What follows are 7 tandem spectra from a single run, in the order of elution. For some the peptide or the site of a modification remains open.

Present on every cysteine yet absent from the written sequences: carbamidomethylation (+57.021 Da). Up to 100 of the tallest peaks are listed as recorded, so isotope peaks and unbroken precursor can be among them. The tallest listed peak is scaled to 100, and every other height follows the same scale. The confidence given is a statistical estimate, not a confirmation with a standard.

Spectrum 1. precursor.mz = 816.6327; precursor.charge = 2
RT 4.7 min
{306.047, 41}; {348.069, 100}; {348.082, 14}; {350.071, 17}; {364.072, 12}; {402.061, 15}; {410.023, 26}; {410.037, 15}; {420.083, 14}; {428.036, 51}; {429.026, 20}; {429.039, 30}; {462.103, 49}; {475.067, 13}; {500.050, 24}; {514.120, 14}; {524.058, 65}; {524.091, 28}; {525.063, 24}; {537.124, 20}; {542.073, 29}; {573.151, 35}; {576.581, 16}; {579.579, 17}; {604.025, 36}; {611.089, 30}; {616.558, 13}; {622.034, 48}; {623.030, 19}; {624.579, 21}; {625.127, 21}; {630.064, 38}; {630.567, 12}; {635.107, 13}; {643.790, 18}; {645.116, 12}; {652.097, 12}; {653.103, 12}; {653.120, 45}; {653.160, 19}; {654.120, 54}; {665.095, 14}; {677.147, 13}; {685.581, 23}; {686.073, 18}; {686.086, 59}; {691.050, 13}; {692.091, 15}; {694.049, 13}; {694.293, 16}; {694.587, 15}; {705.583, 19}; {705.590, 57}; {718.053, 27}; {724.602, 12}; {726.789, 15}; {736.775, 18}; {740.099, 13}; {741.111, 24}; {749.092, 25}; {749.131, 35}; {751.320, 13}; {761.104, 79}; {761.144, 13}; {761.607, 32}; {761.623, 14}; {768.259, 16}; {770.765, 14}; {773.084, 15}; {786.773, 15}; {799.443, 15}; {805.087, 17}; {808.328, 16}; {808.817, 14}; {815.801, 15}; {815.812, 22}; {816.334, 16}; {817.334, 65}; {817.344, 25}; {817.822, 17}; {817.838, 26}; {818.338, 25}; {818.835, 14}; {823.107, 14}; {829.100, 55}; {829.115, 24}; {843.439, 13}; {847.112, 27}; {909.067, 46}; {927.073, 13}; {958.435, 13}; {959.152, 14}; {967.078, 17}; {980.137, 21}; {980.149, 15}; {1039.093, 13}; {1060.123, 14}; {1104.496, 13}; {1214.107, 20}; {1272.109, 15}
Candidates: no peptide assigned
Precursor neutral mass: 1631.251 Da

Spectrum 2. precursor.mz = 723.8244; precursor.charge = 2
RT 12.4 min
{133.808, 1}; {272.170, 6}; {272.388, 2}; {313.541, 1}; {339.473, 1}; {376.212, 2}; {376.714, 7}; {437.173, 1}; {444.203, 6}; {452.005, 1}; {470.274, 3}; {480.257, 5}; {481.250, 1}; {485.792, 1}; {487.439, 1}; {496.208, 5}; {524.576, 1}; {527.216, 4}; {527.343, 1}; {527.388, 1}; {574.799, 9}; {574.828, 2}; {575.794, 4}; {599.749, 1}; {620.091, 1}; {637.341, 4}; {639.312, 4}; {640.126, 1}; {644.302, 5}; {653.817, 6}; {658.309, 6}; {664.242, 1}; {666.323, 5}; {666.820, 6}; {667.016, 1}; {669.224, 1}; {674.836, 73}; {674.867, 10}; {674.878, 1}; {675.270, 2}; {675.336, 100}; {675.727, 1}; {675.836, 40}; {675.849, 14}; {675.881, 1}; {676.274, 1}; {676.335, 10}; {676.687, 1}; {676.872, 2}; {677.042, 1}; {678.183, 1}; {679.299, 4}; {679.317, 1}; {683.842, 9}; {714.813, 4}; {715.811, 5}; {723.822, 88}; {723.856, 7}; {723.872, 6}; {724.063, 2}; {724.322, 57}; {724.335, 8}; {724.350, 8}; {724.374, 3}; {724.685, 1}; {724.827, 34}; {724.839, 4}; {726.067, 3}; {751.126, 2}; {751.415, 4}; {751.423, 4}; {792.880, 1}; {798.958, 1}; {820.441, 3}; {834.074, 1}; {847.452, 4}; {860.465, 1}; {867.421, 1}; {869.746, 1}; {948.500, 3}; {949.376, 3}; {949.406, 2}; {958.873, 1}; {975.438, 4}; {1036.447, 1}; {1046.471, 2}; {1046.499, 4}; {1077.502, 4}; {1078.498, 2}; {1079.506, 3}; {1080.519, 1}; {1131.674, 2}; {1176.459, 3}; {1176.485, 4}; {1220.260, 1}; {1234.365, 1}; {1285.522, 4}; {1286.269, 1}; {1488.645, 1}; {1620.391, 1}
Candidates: no confident match
Precursor neutral mass: 1445.634 Da

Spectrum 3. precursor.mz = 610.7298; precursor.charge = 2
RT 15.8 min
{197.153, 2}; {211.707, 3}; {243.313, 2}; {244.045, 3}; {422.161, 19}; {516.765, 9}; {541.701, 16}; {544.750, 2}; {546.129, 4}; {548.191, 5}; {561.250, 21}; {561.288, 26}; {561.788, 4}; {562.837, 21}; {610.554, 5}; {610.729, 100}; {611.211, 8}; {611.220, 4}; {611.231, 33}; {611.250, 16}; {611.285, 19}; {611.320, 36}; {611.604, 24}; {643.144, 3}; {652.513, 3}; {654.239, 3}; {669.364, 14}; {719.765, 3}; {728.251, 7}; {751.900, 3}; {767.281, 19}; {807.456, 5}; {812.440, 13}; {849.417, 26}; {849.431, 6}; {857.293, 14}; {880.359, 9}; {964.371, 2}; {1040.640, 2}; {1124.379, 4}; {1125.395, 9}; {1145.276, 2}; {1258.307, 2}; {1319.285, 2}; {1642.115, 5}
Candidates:
1. PY[Phospho]ICNECGK (confidence 35%)
2. RPFCS[Phospho]EGCK (confidence 25%)
More than one peptide fits the precursor and some of the fragments.
Precursor neutral mass: 1219.445 Da
Matched peaks, assuming the first: 767.281 = y6+; 880.359 = y7+; 728.251 = b5+; 857.293 = b6+; 610.729 = precursor++; 611.231 = precursor++ isotope

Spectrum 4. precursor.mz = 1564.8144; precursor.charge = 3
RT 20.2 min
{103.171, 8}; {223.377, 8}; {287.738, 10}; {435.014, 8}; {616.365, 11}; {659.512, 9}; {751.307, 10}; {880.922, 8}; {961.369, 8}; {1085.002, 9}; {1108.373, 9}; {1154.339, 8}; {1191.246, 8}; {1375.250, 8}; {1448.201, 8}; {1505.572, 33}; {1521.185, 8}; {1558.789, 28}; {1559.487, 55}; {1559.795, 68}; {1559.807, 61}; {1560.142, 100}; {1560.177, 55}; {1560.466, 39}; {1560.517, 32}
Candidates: no reliable match
Precursor neutral mass: 4691.421 Da

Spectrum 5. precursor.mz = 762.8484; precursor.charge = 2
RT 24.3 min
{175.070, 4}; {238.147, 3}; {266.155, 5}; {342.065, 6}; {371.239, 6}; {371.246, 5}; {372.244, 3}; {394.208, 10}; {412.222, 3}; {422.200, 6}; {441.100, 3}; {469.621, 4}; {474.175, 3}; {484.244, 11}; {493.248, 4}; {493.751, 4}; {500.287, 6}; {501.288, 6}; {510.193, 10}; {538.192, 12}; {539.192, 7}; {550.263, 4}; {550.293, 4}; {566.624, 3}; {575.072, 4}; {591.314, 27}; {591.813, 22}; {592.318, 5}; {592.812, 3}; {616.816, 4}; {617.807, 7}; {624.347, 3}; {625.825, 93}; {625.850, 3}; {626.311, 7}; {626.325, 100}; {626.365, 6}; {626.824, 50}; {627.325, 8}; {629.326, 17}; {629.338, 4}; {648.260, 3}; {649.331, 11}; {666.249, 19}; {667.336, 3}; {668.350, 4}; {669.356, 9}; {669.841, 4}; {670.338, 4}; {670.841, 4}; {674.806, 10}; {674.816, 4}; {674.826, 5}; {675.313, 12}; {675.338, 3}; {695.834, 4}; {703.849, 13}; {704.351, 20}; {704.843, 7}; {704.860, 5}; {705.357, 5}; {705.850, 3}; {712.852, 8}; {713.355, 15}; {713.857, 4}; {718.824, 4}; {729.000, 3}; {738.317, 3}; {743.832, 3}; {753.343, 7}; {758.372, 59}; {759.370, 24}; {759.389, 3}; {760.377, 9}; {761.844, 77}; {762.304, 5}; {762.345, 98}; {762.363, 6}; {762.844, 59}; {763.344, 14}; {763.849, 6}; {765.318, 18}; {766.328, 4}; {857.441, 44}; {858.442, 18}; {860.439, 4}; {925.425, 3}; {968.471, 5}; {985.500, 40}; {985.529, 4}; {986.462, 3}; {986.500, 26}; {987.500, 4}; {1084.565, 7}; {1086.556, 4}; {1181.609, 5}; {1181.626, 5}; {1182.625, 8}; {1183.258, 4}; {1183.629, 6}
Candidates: no peptide assigned
Precursor neutral mass: 1523.682 Da

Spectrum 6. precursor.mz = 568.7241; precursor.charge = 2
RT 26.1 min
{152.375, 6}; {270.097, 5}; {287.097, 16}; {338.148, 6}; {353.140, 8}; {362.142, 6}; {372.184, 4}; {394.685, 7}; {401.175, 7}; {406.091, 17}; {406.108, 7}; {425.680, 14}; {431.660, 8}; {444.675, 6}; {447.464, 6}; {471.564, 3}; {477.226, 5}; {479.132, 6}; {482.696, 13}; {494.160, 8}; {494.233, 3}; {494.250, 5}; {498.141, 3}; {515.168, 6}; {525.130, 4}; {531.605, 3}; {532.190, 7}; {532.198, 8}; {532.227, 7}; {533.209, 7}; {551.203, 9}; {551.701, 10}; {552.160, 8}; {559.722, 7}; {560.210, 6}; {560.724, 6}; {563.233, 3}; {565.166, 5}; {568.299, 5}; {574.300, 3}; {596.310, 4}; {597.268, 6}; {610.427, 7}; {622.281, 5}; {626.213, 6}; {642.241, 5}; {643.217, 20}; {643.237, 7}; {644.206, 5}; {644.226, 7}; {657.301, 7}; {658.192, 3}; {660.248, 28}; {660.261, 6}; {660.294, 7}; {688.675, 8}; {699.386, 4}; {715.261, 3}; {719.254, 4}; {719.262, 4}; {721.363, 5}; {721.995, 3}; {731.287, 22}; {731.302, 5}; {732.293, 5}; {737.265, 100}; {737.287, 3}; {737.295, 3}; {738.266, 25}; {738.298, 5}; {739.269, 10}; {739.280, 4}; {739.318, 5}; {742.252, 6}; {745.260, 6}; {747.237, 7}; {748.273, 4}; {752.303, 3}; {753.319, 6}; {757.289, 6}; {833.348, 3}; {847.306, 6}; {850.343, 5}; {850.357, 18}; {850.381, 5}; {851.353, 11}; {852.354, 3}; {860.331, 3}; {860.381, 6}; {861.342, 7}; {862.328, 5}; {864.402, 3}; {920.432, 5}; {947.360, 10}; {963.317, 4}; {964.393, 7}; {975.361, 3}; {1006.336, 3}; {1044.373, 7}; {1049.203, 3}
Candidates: no confident match
Precursor neutral mass: 1135.434 Da

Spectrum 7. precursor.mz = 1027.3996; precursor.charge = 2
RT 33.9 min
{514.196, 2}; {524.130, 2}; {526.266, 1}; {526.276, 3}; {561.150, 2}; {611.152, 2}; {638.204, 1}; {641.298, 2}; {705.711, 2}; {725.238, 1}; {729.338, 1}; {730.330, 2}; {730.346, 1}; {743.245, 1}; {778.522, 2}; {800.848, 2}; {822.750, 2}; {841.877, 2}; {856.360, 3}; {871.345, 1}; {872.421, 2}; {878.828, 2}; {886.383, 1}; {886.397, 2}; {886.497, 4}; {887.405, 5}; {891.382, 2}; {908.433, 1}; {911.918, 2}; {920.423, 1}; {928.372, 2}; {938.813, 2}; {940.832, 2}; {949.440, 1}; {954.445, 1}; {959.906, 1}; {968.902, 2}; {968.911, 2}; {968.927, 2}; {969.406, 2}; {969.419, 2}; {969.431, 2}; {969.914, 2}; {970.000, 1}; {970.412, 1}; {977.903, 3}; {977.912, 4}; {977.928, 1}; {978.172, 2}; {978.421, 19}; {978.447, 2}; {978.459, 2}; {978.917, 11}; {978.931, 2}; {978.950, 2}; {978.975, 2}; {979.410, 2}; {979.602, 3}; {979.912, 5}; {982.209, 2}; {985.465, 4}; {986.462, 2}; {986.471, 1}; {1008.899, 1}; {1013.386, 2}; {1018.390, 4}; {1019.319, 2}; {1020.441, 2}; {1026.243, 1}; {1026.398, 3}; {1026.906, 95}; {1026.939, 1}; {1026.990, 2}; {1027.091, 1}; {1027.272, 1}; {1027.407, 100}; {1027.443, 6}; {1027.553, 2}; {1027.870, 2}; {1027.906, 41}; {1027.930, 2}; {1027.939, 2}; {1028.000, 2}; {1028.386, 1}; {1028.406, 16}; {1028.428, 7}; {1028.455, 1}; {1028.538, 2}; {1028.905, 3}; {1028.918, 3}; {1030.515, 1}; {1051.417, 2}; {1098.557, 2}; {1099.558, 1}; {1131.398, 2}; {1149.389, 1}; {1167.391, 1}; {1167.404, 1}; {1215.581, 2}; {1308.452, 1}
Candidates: unknown
Precursor neutral mass: 2052.785 Da

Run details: Species: Homo sapiens. Sample conditions: strain: HEK293T; material: cell lysate; extract: TiO2 phosphopeptide enrichment. For digestion, trypsin was used.